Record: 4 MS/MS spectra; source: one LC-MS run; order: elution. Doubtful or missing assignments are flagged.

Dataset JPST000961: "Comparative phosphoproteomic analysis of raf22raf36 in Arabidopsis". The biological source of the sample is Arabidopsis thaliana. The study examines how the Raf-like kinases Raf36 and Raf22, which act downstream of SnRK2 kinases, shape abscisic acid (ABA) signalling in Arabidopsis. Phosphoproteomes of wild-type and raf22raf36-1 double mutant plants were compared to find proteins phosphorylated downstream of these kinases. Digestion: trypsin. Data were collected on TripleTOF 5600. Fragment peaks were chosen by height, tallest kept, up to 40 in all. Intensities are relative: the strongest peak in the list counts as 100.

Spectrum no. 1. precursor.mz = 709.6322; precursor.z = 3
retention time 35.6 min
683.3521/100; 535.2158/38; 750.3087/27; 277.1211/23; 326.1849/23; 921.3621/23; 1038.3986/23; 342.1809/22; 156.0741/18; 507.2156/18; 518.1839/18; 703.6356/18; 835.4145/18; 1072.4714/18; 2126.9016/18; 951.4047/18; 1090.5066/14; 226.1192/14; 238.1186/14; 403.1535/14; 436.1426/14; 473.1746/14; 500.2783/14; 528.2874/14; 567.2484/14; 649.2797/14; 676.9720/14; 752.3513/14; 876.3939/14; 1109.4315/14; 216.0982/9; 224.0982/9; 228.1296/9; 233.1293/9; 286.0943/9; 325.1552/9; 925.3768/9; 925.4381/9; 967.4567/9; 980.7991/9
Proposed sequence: SSM[Oxidation]NVNTGGGPASTS[Phospho]PPYGIH (prob. 90%); or SSM[Oxidation]NVNTGGGPAS[Phospho]TSPPYGIH (prob. 5%)
Fragment ions (best match): 156.0741: y1, 216.0982: internal NT, 226.1192: internal GPA, 326.1849: y3, 342.1809: y6++, 436.1426: b4, 507.2156: a5, 518.1839: b5-NH3, 528.2874: internal PPYGI, 535.2158: b5, 649.2797: b6, 676.9720: prec-H3PO4+++, 683.3521: y6, 703.6356: prec-H2O+++, 750.3087: b7, 752.3513: y7-H3PO4, 921.3621: b10, 951.4047: y8, 1038.3986: y9, 1072.4714: b12-NH3, 1109.4315: y10, 2126.9016: prec

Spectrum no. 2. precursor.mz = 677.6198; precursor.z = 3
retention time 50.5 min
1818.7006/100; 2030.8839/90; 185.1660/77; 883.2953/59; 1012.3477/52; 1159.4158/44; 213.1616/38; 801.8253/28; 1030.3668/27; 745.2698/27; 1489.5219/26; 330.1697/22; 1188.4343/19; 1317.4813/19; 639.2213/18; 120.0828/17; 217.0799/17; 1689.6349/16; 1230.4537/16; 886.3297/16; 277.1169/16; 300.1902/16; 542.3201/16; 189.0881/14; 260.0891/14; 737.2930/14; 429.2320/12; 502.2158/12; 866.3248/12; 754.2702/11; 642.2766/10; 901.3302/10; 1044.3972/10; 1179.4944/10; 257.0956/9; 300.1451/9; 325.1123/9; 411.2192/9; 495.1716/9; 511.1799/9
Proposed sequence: VISELGDSAFEDQC[Glutathione]GR (prob. 85%); or something unlisted (prob. 15%)
Fragment ions: 120.0828: Imm-F, 185.1660: a2, 189.0881: internal SE-CO, 213.1616: b2, 217.0799: internal SE, 260.0891: internal GDS, 277.1169: internal FE, 300.1902: b3, 330.1697: internal ISE, 411.2192: b4-H2O, 429.2320: b4, 542.3201: b5, 745.2698: y11++, 801.8253: y12++, 866.3248: y13++, 883.2953: y5, 901.3302: y14-NH3++, 1012.3477: y6, 1159.4158: y7, 1230.4537: y8, 1317.4813: y9, 1489.5219: y11, 1818.7006: y14

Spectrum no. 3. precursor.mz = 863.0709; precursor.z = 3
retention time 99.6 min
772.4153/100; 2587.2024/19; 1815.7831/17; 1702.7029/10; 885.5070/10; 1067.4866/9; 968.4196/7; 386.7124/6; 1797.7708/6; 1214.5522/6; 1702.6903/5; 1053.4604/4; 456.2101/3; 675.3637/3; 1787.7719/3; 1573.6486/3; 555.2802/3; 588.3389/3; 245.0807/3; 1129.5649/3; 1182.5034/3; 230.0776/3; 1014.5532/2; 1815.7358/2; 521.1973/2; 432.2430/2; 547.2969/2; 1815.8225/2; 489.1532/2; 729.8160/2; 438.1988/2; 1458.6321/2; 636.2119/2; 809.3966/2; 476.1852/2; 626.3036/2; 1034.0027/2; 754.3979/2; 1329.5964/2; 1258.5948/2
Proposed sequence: N[Deamidated]NAGYPHNVVFDEDEIPSGVDVAK (prob. 75%); or NN[Deamidated]AGYPHNVVFDEDEIPSGVDVAK (prob. 25%)
Fragment ions (best match): 230.0776: b2, 245.0807: internal DE, 386.7124: y8++, 432.2430: y4, 456.2101: internal PSGVD, 521.1973: b5, 547.2969: internal PHNVV, 555.2802: internal PSGVDV, 588.3389: y6, 675.3637: y7, 729.8160: b13++, 754.3979: y8-H2O, 772.4153: y8, 885.5070: y9, 968.4196: b9, 1014.5532: y10, 1034.0027: y19++, 1067.4866: b10, 1129.5649: y11, 1214.5522: b11, 1258.5948: y12, 1329.5964: b12, 1458.6321: b13, 1573.6486: b14, 1702.7029: b15, 1787.7719: a16, 1797.7708: b16-H2O, 1815.7831: b16, 2587.2024: prec

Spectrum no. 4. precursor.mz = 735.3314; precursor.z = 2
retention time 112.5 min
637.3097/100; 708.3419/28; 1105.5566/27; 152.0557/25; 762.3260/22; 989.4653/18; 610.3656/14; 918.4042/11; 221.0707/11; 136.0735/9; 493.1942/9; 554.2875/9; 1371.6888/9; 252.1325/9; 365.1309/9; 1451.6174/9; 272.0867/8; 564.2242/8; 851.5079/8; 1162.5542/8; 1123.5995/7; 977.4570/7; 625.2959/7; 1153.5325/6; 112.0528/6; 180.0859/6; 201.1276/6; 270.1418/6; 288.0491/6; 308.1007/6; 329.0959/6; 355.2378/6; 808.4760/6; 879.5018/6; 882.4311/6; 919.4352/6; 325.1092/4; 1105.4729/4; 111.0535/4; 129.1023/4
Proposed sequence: LSS[Phospho]IARPTAQGSSD (prob. 75%); or LS[Phospho]SIARPTAQGSSD (prob. 25%)
Fragment ions (best match): 201.1276: b2, 221.0707: y2, 270.1418: b3-H3PO4, 308.1007: y3, 365.1309: y4, 493.1942: y5, 564.2242: y6, 610.3656: b6-H3PO4, 625.2959: b12++, 708.3419: b6, 762.3260: y8, 808.4760: b8-H3PO4, 879.5018: b9-H3PO4, 918.4042: y9, 977.4570: b9, 989.4653: y10, 1105.5566: b10, 1162.5542: b11